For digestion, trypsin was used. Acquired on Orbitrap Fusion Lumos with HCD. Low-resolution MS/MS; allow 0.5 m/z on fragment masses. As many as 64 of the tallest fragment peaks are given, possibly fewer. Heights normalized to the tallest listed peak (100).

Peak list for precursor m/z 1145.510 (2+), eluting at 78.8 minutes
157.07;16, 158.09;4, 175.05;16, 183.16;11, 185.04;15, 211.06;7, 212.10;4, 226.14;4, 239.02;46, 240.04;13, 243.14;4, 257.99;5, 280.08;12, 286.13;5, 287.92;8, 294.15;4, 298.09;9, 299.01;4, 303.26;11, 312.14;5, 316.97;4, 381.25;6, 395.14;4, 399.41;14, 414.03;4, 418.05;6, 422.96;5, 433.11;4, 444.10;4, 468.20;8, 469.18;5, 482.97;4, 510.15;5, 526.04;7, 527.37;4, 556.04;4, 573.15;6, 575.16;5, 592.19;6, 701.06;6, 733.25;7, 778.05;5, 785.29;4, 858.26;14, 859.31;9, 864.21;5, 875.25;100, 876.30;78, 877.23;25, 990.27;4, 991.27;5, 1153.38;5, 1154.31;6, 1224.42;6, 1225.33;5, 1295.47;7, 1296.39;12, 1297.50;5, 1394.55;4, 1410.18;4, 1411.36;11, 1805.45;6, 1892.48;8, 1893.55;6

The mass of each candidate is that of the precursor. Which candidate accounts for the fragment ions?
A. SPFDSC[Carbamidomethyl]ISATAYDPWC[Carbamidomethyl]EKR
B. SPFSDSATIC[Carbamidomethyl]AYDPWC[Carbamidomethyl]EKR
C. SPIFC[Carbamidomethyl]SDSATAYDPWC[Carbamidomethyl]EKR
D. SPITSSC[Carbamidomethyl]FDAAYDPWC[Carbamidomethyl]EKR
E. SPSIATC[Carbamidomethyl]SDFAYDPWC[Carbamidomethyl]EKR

Pick D, SPITSSC[Carbamidomethyl]FDAAYDPWC[Carbamidomethyl]EKR. For the b and y ions, the match counts are 9 for A, 9 for B, 10 for C, 16 for D and 9 for E.

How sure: 0.99
Peak labels:
  157.07 a2 or y1-H2O
  175.05 y1
  185.04 b2
  280.08 b3-H2O
  286.13 y2-NH3
  298.09 b3
  303.26 y2
  381.25 b4-H2O
  468.20 b5-H2O
  573.15 b6
  575.16 y4-NH3
  592.19 y4
  733.25 b7
  858.26 y6-NH3
  875.25 y6
  990.27 y7
  1153.38 y8
  1224.42 y9
  1295.47 y10